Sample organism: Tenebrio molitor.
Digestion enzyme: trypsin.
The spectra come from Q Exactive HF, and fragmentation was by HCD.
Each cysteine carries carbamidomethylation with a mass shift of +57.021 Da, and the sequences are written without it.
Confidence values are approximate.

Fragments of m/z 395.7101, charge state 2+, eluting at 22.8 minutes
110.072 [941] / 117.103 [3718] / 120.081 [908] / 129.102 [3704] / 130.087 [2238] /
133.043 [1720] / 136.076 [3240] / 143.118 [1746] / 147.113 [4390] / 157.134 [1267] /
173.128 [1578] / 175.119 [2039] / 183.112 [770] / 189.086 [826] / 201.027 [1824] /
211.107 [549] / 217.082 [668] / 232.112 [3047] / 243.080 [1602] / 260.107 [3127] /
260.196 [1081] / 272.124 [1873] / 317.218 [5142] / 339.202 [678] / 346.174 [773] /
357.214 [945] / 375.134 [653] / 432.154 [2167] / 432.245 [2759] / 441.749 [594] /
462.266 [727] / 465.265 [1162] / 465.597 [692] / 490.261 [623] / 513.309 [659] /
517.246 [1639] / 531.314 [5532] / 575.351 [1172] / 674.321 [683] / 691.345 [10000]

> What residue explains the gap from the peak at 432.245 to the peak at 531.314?
Spacing 99.069 -> valine (V), residue mass 99.068.

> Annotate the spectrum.
147.113: y(1)+ +K | 260.196: y(2)+ +I | 317.218: y(3)+ +G | 432.245: y(4)+ +D | 531.314: y(5)+ +V | 691.345: y(6)+ +C | 346.174: y(6)++ | 260.107: b(2)+ +VC | 129.102: y(1)-H2O+ | 130.087: y(1)-NH3+ | 674.321: y(6)-NH3+ | 232.112: a(2)+ | 272.124: VDG internal | 375.134: CVD internal | 432.154: CVDG internal | 133.043: immonium C(cam)

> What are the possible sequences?
VCVDGIK [99%]

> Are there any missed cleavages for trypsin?
There are none.

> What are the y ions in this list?
y1, y2, y3, y4, y5 and y6.

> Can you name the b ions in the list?
b2.

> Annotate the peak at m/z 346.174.
The peak at m/z 346.174 is assigned to y(6)++, which represents the last 6 residues (CVDGIK), charge 2+.